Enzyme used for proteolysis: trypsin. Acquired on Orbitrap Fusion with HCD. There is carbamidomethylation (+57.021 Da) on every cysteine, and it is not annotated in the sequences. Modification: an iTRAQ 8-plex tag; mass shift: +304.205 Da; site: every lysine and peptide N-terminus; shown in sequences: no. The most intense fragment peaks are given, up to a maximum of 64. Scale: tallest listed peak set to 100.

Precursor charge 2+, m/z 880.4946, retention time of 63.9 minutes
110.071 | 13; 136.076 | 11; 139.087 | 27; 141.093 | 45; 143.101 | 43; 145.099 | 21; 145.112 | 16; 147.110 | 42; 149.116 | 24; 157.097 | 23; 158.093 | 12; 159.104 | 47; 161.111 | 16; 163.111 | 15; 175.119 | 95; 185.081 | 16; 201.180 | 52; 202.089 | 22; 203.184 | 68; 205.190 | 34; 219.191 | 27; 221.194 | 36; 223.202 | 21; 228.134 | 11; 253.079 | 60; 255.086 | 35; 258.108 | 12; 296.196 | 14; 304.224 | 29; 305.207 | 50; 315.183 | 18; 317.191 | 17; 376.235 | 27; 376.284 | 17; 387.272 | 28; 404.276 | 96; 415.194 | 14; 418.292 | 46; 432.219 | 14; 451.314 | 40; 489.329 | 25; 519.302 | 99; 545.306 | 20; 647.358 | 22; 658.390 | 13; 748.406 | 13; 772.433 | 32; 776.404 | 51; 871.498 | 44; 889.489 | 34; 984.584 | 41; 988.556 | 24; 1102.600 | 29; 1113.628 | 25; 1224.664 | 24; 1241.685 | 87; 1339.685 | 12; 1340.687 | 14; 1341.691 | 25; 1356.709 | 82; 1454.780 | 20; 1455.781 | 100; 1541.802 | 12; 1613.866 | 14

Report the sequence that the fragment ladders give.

The precursor sits at m/z 880.4946 with charge 2+, so the neutral mass is 1758.975 Da.

Reading from the C-terminal end, the y series starts at water plus a proton (19.018):
y1 175.119: +156.101 = R
y3 432.219: +257.100 = tentatively A + W, or C(+57.02) + P, or E + Q, order unknown
y4 545.306: +113.087 = L/I
y5 658.390: +113.084 = L/I
y6 772.433: +114.043 = N
y7 871.498: +99.065 = V
y8 984.584: +113.086 = L/I
y9 1113.628: +129.044 = E
y10 1241.685: +128.057 = Q
y11 1356.709: +115.024 = D
How far from the last y ion to MH+? 403.27 = V with the terminal +304.21

Here is the b series, read from the N-terminus and starting from a proton (1.007):
b1 404.276: +403.269 = V with the terminal +304.21
b2 519.302: +115.026 = D
b3 647.358: +128.056 = Q
b4 776.404: +129.046 = E
b5 889.489: +113.085 = L/I
b6 988.556: +99.067 = V
b7 1102.600: +114.044 = N

That gives VDQELVNLL[gap 257.100]R; these steps do not settle the rest. Any L could be I.

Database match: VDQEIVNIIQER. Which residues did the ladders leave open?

Gap 257.100 -> QE (257.101)
Whole peptide: calculated 1758.978 Da, measured 1758.975.

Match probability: 0.99
Explained peaks:
y1-NH3: 158.093
y1: 175.119
int. NI: 228.134
int. QE: 258.108
a1: 376.284
b1: 404.276
y3-NH3: 415.194
y3: 432.219
b2: 519.302
y4: 545.306
b3: 647.358
y5: 658.390
y6: 772.433
b4: 776.404
y7: 871.498
b5: 889.489
y8: 984.584
b6: 988.556
b7: 1102.600
y9: 1113.628
y10-NH3: 1224.664
y10: 1241.685
y11-NH3: 1339.685
y11-NH3 13C: 1340.687
y11: 1356.709